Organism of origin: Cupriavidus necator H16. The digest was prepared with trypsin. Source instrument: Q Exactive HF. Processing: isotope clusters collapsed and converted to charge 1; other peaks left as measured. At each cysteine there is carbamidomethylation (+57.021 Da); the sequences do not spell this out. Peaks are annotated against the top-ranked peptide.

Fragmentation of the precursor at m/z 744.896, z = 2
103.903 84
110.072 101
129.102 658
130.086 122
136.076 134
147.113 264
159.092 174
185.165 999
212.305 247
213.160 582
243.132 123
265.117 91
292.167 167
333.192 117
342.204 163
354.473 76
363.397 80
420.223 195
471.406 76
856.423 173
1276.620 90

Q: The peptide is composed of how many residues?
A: Number of residues: 12.

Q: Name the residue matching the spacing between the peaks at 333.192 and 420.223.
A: That is a gap of 87.031, so it matches serine (S) (residue mass 87.032).

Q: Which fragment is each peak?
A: y1 147.11; y2 333.19; y3 420.22; y7 856.42; y10 1276.62; b2 213.16; b3 342.20; y1-H2O 129.10; y1-NH3 130.09; a2 185.17; int. IE 243.13; int. YK 292.17; immonium H 110.07; immonium Y 136.08; immonium W 159.09

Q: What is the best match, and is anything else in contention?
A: VIEYKGEHISWK
Probability correct: 0.99

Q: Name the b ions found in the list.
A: b2 and b3.